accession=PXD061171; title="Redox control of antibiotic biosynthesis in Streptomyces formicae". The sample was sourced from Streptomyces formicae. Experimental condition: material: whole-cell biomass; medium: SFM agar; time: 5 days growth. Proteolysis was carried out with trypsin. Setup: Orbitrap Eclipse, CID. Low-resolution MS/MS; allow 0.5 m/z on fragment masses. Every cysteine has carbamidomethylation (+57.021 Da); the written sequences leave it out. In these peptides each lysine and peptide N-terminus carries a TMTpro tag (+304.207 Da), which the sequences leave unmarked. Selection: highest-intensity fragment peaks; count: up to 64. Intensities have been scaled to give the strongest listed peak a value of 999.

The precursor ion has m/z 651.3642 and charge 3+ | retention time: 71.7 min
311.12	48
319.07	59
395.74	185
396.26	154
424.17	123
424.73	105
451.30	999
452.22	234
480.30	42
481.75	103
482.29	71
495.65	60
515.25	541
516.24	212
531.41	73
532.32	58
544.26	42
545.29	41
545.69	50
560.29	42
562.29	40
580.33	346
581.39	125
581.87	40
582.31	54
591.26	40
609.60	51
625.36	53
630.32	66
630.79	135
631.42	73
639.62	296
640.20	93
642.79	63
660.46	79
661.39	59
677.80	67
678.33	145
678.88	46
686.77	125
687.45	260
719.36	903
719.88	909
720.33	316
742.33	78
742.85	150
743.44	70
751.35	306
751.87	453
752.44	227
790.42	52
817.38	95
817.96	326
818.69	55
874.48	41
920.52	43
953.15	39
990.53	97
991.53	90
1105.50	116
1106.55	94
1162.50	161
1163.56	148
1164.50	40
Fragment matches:
| m/z | ion |
|---|---|
| 395.74 | y4^2 |
| 424.17 | y5^2 |
| 451.30 | y1 |
| 452.22 | y1 iso1 |
| 481.75 | y6^2 |
| 531.41 | b2 |
| 544.26 | b8-H2O^2 |
| 562.29 | y2-H2O |
| 580.33 | y2 |
| 581.39 | y2 iso1 |
| 581.87 | b9^2 |
| 630.79 | b10^2 |
| 660.46 | b3 |
| 686.77 | b11^2 |
| 751.87 | b12^2 |
| 790.42 | y4 |
| 990.53 | b7 |
| 1105.50 | b8 |
| 1106.55 | b8 iso1 |
| 1162.50 | b9 |
| 1163.56 | b9 iso1 |
Proposed peptide: LIESGDADGPLEK
ID confidence: confident, 99%
Could also be: nothing close
Mods: only the fixed ones; Formula: C73[13C]14H144N16[15N]4O29; Mass error: -2.6 ppm; Protein match: Trehalase (KY5_1677, A0A291Q5C8); Location: 420-432; Neutral mass: 1951.071 Da; Order not fixed by the main ion series: L1-I2, S4-A7